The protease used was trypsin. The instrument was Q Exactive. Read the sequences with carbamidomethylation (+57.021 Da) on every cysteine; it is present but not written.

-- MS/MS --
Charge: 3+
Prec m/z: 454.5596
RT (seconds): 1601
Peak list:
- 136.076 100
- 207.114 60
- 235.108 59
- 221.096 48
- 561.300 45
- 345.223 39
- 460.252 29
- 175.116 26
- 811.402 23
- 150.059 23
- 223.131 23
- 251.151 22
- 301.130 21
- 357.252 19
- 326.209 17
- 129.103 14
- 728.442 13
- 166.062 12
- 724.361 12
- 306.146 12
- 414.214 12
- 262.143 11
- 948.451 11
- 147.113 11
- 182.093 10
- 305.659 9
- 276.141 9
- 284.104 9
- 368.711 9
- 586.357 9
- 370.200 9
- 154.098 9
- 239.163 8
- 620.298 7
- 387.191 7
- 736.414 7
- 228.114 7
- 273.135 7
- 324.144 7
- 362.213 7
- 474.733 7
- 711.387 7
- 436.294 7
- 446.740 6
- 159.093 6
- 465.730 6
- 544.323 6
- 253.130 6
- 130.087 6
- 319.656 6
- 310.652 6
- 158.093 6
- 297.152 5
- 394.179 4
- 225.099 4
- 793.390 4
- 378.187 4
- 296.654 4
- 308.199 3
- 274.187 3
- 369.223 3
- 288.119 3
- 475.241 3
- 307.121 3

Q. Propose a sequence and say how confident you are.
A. YHLHSYTDAVR, probability 99%

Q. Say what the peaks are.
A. immonium Y at 136.076 | y5 at 561.300 | y3 at 345.223 | y4 at 460.252 | y1 at 175.116 | y7 at 811.402 | internal-HL at 251.151 | b2 at 301.130 | y6 at 724.361 | b3 at 414.214 | y8 at 948.451 | b4^2 at 276.141 | b5-H2O at 620.298 | internal-TDAV at 387.191 | a2 at 273.135 | y8^2 at 474.733 | y8-H2O^2 at 465.730 | b5^2 at 319.656 | b5-H2O^2 at 310.652 | y1-NH3 at 158.093 | internal-HS at 225.099 | y7-H2O at 793.390 | y2 at 274.187 | internal-TDA at 288.119 | internal-HLHS at 475.241

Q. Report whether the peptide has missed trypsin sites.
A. Count: 0.

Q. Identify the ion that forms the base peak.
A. The annotation at m/z 136.076 is immonium Y, which stands for the immonium ion of tyrosine.

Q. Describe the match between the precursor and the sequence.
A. Error in ppm: +3.4 (calculated m/z 454.5581).